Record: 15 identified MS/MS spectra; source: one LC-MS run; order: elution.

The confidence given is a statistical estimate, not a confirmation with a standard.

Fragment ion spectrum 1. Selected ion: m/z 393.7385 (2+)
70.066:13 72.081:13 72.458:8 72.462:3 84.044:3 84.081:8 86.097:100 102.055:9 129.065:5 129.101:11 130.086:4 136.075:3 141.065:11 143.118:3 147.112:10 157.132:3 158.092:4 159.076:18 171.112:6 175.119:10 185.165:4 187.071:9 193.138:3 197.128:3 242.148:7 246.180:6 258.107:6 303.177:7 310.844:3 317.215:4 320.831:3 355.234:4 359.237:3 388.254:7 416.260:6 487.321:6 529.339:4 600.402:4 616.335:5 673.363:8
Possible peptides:
1. GEIVAAVK, 99%
Bond coverage: 6 of 7
Peaks accounted for: 72.081 [imm(V)]; 84.044 [imm(E-18)]; 84.081 [imm(K-17)]; 86.097 [imm(L/I)]; 102.055 [imm(E)]; 129.101 [y1-18]; 130.086 [y1-17]; 143.118 [VA-28 internal]; 147.112 [y1]; 159.076 [a2]; 171.112 [VA internal]; 187.071 [b2]; 242.148 [VAA internal]; 246.180 [y2]; 317.215 [y3]; 355.234 [IVAA internal]; 388.254 [y4]; 487.321 [y5]; 600.402 [y6]

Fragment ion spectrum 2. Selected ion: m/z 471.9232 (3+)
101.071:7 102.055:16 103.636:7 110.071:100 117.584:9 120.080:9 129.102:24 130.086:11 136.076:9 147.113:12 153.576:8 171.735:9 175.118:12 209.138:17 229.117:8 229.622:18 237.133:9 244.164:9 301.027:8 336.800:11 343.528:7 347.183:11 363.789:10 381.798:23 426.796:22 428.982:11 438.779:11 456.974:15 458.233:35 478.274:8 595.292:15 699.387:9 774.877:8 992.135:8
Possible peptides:
1. HVQLVLEHPGER, 90%
Bond coverage: 5 of 11
Peaks accounted for: 101.071 [imm(Q)]; 102.055 [imm(E)]; 110.071 [imm(H)]; 175.118 [y1]; 209.138 [a2]; 229.622 [y4^2]; 237.133 [b2]; 347.183 [b3-18]; 458.233 [y4]; 478.274 [b4]; 595.292 [y5]

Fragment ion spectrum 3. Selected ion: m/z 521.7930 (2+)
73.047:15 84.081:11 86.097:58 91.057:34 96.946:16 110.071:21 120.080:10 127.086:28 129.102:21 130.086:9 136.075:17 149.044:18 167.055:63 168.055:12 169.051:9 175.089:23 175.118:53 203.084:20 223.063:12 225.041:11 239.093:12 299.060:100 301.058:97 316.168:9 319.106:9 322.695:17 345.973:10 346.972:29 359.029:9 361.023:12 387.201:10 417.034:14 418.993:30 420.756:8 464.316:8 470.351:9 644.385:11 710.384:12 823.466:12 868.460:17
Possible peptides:
1. AMLALRPDR, 98%
Bond coverage: 4 of 8
Peaks accounted for: 86.097 [imm(L/I)]; 175.089 [a2]; 175.118 [y1]; 203.084 [b2]; 316.168 [b3]; 387.201 [b4]; 420.756 [y7^2]; 710.384 [y6-17]; 823.466 [y7-17]; 868.460 [b8]

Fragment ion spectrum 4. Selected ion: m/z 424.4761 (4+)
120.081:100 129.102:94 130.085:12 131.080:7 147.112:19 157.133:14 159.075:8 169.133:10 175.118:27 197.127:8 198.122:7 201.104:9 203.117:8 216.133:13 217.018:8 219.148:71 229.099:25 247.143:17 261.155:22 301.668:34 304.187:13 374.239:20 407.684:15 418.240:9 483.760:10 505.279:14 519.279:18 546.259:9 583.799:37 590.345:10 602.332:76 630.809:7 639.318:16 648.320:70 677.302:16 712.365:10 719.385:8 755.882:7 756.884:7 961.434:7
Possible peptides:
1. IASKEEAMVEIYRR, 99%
Bond coverage: 9 of 13
Peaks accounted for: 157.133 [a2]; 175.118 [y1]; 304.187 [y4^2]; 418.240 [y6^2]; 483.760 [y7^2]; 519.279 [y8^2]; 583.799 [y9^2]; 639.318 [y10-18^2]; 648.320 [y10^2]; 712.365 [y11^2]; 719.385 [y5-17]; 755.882 [y12^2]

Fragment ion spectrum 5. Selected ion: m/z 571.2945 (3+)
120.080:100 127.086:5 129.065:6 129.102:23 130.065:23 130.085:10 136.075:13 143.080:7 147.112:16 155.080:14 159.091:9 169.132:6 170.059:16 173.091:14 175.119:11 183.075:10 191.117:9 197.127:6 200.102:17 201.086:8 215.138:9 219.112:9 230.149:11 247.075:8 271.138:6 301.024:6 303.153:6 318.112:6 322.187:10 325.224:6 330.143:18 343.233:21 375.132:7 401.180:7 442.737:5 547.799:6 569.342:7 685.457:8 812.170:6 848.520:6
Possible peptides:
1. EAFAAGAMDYITKPVK, 90%
Bond coverage: 6 of 15
Peaks accounted for: 120.080 [imm(F)]; 129.065 [AG internal]; 129.102 [y1-18]; 130.085 [y1-17]; 136.075 [imm(Y)]; 143.080 [AA internal]; 147.112 [y1]; 169.132 [PV-28 internal]; 173.091 [a2]; 183.075 [b2-18]; 191.117 [AF-28 internal]; 197.127 [PV internal]; 200.102 [AAG internal]; 201.086 [b2]; 215.138 [IT internal]; 219.112 [AF internal]; 230.149 [TK internal]; 247.075 [MD internal]; 271.138 [AAGA internal]; 318.112 [AMD internal]; 325.224 [y3-18]; 330.143 [b3-18]; 343.233 [y3]; 375.132 [GAMD internal]; 401.180 [b4-18]; 547.799 [y9^2]; 685.457 [y6]; 848.520 [y7]

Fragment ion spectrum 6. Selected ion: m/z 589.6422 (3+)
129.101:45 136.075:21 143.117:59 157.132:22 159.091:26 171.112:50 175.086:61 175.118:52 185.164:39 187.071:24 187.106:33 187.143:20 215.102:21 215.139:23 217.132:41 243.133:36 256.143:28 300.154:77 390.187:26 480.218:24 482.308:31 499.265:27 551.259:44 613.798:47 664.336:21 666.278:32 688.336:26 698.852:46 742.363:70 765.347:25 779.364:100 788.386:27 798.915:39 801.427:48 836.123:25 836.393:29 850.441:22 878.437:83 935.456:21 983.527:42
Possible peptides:
1. VALSGLGGDELFGGYRR, 90%
Bond coverage: 6 of 16
Peaks accounted for: 136.075 [imm(Y)]; 143.117 [a2]; 171.112 [b2]; 175.118 [y1]; 499.265 [y8^2]; 613.798 [y11^2]; 698.852 [y13^2]; 742.363 [y14^2]; 788.386 [b16-17^2]; 798.915 [y15^2]

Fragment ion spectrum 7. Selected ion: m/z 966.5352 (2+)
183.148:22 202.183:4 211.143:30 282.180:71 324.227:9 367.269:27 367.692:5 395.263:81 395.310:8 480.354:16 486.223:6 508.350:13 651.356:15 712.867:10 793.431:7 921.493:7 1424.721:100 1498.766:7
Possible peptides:
1. IPIAIPGTFTGAAAPAPGGPR, 90%
Bond coverage: 7 of 20
Peaks accounted for: 183.148 [a2]; 211.143 [b2]; 282.180 [PIA internal]; 324.227 [b3]; 367.269 [a4]; 395.263 [b4]; 480.354 [a5]; 508.350 [b5]; 651.356 [y7]; 712.867 [y16^2]; 793.431 [y9]; 921.493 [y11]; 1424.721 [y16]

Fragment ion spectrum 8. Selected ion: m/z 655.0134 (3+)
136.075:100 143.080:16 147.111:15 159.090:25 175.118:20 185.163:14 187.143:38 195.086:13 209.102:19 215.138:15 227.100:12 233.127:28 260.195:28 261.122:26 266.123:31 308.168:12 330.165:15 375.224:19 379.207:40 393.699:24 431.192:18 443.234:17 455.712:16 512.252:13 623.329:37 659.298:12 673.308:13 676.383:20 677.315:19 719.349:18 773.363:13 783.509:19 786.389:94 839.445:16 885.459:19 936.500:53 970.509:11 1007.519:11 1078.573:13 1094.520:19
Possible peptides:
1. AHGIPFYVAAPYSTIDLK, 99%
Bond coverage: 12 of 17
Peaks accounted for: 136.075 [imm(Y)]; 143.080 [AA internal]; 147.111 [y1]; 187.143 [TI-28 internal]; 195.086 [HG internal]; 209.102 [b2]; 215.138 [TI internal]; 233.127 [PY-28 internal]; 260.195 [y2]; 261.122 [PY internal]; 266.123 [b3]; 308.168 [HGI internal]; 330.165 [TID internal]; 375.224 [y3]; 379.207 [b4]; 393.699 [b7^2]; 443.234 [b8^2]; 623.329 [b6]; 676.383 [y6]; 677.315 [PYSTID internal]; 786.389 [b7]; 839.445 [y7]; 885.459 [b8]; 936.500 [y8]; 1078.573 [y10]

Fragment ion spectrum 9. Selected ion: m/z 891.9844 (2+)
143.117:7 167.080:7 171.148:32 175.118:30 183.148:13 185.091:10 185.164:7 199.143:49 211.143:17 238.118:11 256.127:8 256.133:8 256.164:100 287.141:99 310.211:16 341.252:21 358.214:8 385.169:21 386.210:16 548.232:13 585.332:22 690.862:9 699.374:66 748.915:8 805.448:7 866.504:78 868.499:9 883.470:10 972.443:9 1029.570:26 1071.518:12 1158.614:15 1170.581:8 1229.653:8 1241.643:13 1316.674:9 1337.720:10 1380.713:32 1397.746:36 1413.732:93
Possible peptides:
1. VVGLPSAEYPALPAIER isolated at M+1, 90%
Bond coverage: 10 of 16
Peaks accounted for: 167.080 [PS-18 internal]; 171.148 [a2]; 175.118 [y1]; 183.148 [LP-28 internal]; 185.091 [PS internal]; 199.143 [b2]; 211.143 [LP internal]; 238.118 [PSA-18 internal]; 256.127 [PSA internal]; 256.164 [b3]; 385.169 [PSAE internal]; 548.232 [PSAEY internal]; 585.332 [y5]; 866.504 [y8]; 1029.570 [y9]; 1158.614 [y10]; 1229.653 [y11]; 1316.674 [y12]; 1413.732 [y13]

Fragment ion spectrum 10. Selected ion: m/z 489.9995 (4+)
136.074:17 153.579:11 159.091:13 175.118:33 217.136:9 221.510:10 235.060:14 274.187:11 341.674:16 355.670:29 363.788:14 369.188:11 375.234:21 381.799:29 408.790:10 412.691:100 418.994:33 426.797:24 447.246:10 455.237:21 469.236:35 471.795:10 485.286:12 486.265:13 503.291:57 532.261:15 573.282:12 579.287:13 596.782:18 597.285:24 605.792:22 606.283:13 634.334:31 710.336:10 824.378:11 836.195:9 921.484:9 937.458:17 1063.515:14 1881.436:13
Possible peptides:
1. RPDGFHNLWSLMQTVR, 99%
Bond coverage: 11 of 15
Peaks accounted for: 159.091 [imm(W)]; 175.118 [y1]; 274.187 [y2]; 355.670 [b6^2]; 369.188 [b3]; 375.234 [y3]; 412.691 [b7^2]; 469.236 [b8^2]; 485.286 [y4-18]; 486.265 [y4-17]; 503.291 [y4]; 573.282 [b5]; 596.782 [b10-18^2]; 597.285 [b10-17^2]; 605.792 [b10^2]; 634.334 [y5]; 710.336 [b6]; 824.378 [b7]; 937.458 [b8]

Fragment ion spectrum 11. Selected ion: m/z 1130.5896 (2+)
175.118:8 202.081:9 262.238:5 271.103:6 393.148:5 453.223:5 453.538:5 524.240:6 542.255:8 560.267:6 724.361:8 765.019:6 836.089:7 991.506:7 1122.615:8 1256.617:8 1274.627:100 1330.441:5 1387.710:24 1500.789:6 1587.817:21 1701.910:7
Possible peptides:
1. NSSLSAISLLPGEASTVSISGNR, 90%
Bond coverage: 8 of 22
Peaks accounted for: 175.118 [y1]; 202.081 [b2]; 271.103 [b3-18]; 542.255 [b6-18]; 560.267 [b6]; 991.506 [y10]; 1122.615 [b12-18]; 1256.617 [y13-18]; 1274.627 [y13]; 1387.710 [y14]; 1500.789 [y15]; 1587.817 [y16]

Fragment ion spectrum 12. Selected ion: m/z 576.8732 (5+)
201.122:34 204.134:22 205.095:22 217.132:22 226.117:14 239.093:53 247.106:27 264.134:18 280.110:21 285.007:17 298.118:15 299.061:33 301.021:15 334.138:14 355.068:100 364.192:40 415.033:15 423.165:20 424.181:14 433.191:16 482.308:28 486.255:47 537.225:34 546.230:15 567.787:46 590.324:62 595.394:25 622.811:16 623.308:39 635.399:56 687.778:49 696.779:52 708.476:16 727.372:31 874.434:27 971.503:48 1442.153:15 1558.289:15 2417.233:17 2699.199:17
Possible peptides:
1. EWAHDHSVEWDLLQYPFHSSLQR, 90%
Bond coverage: 6 of 22
Peaks accounted for: 201.122 [SL internal]; 298.118 [b2-18]; 364.192 [y6^2]; 423.165 [b7-18^2]; 486.255 [y8^2]; 537.225 [b9-18^2]; 546.230 [b9^2]; 567.787 [y9^2]; 590.324 [y5]; 622.811 [y10-18^2]; 623.308 [y10-17^2]; 687.778 [b11-18^2]; 696.779 [b11^2]; 971.503 [y8]

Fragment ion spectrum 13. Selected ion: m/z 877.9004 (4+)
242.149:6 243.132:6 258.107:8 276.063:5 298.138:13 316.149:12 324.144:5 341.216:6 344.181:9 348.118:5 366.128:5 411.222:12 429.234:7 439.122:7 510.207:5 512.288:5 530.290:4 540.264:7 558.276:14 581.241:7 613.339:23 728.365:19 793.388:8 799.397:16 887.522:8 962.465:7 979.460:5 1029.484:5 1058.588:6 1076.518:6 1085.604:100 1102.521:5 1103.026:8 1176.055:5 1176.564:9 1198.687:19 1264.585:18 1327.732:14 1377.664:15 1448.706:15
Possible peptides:
1. VLQESYDC[Carbamidomethyl]YFFVADWHALSTNYADTSHIR, 99%
Bond coverage: 14 of 28
Peaks accounted for: 341.216 [b3]; 348.118 [SYD-18 internal]; 366.128 [SYD internal]; 510.207 [ADWH internal]; 512.288 [y4]; 540.264 [b5-17]; 613.339 [y5]; 728.365 [y6]; 793.388 [y14^2]; 799.397 [y7]; 962.465 [y8]; 979.460 [y17^2]; 1076.518 [y9]; 1102.521 [y19^2]; 1103.026 [y19^2+i]; 1176.055 [y20^2]; 1176.564 [y20^2+i]; 1264.585 [y11]; 1377.664 [y12]; 1448.706 [y13]
Apparently also in the isolation window: DVTLELPTPFIVAQGR (2+), giving 316.149 [b3]; 429.234 [b4]; 558.276 [b5]; 1085.604 [y10]; 1198.687 [y11]; 1327.732 [y12]

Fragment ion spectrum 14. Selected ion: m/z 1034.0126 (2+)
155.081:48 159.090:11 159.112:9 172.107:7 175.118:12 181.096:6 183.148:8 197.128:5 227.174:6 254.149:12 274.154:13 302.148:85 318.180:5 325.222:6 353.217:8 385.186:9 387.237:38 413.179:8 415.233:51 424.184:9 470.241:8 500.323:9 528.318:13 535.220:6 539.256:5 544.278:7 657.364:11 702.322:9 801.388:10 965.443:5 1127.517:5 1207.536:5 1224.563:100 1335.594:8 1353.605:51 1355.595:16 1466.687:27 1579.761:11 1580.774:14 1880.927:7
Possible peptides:
1. SVPGFLIEPYYVYYSNR, 99%
Bond coverage: 10 of 16
Peaks accounted for: 159.112 [a2]; 175.118 [y1]; 254.149 [VPG internal]; 302.148 [PGF internal]; 318.180 [GFL internal]; 415.233 [PGFL internal]; 424.184 [PYY internal]; 470.241 [b5-18]; 528.318 [PGFLI internal]; 539.256 [y4]; 702.322 [y5]; 801.388 [y6]; 1127.517 [y8]; 1207.536 [y9-17]; 1224.563 [y9]; 1335.594 [y10-18]; 1353.605 [y10]; 1466.687 [y11]; 1579.761 [y12]; 1580.774 [y12+i]; 1880.927 [y15]

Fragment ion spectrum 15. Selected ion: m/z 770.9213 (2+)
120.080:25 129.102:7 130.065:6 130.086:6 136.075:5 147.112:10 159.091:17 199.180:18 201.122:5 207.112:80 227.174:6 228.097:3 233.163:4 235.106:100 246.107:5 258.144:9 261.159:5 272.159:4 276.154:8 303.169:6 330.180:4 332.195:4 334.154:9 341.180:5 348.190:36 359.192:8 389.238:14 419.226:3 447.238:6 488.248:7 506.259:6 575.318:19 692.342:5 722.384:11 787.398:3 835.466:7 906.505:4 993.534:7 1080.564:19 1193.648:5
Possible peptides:
1. SFLISSALFWLEK, 99%
Bond coverage: 11 of 12
Peaks accounted for: 120.080 [imm(F)]; 129.102 [y1-18]; 130.086 [y1-17]; 147.112 [y1]; 159.091 [imm(W)]; 199.180 [LI-28 internal]; 201.122 [IS internal]; 207.112 [a2]; 227.174 [LI internal]; 228.097 [SSA-18 internal]; 233.163 [FL-28 internal]; 235.106 [b2]; 246.107 [SSA internal]; 258.144 [y2-18]; 261.159 [FL internal]; 272.159 [SAL internal]; 276.154 [y2]; 330.180 [b3-18]; 332.195 [ALF internal]; 334.154 [FW internal]; 348.190 [b3]; 359.192 [ISSA internal]; 389.238 [y3]; 419.226 [SALF internal]; 447.238 [LFW internal]; 575.318 [y4]; 722.384 [y5]; 835.466 [y6]; 906.505 [y7]; 993.534 [y8]; 1080.564 [y9]; 1193.648 [y10]

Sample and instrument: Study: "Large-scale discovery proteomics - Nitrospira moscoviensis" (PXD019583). The sample was prepared from Nitrospira moscoviensis. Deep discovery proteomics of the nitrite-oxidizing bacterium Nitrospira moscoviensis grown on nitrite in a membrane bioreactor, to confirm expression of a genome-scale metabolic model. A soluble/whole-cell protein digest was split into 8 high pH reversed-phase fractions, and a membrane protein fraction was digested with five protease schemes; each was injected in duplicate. Sample conditions: run type: fraction series; strain: M-1; genome: NZ_CP011801.1; material: cells; medium: NOB mineral salts medium with nitrite; setting: membrane bioreactor, steady state; extract: soluble protein fraction, high pH reversed-phase fractionated; fraction: high pH fraction 8. Proteolysis was carried out with trypsin. Run on Q Exactive.